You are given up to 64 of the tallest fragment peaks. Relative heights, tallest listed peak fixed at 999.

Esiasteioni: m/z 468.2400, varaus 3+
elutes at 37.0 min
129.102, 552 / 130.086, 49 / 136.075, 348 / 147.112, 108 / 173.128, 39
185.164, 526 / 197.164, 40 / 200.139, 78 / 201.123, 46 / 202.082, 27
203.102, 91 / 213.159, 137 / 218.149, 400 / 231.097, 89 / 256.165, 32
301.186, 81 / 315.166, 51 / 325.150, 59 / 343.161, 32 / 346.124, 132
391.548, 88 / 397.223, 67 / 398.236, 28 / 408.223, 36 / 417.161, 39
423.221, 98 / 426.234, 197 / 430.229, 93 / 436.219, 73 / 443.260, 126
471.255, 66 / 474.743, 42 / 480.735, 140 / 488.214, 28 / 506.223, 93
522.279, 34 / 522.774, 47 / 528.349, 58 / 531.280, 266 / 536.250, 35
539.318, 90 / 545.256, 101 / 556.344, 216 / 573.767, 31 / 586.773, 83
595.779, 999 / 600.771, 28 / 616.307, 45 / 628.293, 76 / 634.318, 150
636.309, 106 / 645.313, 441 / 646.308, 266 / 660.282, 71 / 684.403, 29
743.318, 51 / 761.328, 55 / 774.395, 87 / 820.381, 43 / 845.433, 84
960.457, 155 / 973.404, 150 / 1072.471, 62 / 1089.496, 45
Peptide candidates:
#1 IVTEDAKDTPDAK (near certain, 99%)
Elemental formula: C59H99N15O24
Precursor error: -0.4 ppm
Share of listed intensity explained: 68%
Measured neutral mass: 1401.698 Da
Order not shown by the fragments: P10-D11
Peak identities: 595.779 y11++ | 129.102 y1-H2O | 185.164 a2 | 645.313 y12++ | 218.149 y2 | 531.280 y5 | 646.308 y6 | 960.457 y9 | 480.735 y9++ | 213.159 b2 | 346.124 int TED | 147.112 y1 | 636.309 y12-H2O++ | 545.256 y10++ | 423.221 y8++ | 430.229 y4 | 203.102 int TE-CO | 231.097 int TE | 774.395 y7 | 845.433 y8 | 586.773 y11-H2O++ | 200.139 y2-H2O | 628.293 y6-H2O | 1072.471 y10-NH3 | 315.166 y3-H2O | 130.086 y1-NH3 | 201.123 y2-NH3 | 1089.496 y10 | 417.161 int TEDA | 536.250 y10-H2O++

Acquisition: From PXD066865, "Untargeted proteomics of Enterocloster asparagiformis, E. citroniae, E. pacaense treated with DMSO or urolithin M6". Experimental condition: material: cell lysate; treatment: vehicle (DMSO); time: 4 h. The protease here was trypsin. MS instrument: Orbitrap Fusion.